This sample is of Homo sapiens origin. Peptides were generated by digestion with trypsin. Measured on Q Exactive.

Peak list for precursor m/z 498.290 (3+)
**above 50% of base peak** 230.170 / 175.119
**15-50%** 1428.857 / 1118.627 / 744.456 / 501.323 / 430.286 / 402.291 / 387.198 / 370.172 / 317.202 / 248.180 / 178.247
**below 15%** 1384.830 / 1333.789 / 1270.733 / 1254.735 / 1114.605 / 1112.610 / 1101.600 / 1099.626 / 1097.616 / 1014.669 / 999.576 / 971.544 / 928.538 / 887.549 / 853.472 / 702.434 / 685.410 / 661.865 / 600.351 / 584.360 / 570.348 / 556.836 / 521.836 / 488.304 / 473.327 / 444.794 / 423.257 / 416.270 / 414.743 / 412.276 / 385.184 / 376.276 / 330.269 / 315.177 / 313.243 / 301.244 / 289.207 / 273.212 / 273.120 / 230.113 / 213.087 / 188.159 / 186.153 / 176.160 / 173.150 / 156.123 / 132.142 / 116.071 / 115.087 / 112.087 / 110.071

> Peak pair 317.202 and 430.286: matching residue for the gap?
The distance between the peaks is 113.084, which fits the residue mass of leucine or isoleucine (L/I), 113.084.

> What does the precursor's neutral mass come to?
By the relation M = (m/z − 1.00728) × 3, M is 1491.848 Da.

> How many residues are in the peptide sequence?
The peptide has 9 residues.

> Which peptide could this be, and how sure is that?
1) (tmt)-SLAM(ox)TK(tmt)PDR 99%

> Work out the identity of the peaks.
y1 = 175.12 | y3 = 387.20 | y4 = 744.46 | y5++ = 423.26 | b1 = 317.20 | b2 = 430.29 | b3 = 501.32 | y2-NH3 = 273.12 | y3-NH3 = 370.17 | y5-NH3++ = 414.74 | y6-CH4SO = 928.54 | y7-CH4SO = 999.58 | b2-H2O = 412.28 | b4-CH4SO = 584.36 | b5-CH4SO = 685.41 | a1 = 289.21 | a2 = 402.29 | a3 = 473.33 | int K(tmt)PD = 570.35 | immonium R-NH3 = 112.09 | whole tag = 230.17

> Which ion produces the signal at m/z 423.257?
m/z 423.257 represents y5++, namely the last 5 residues (TKPDR), charge 2+.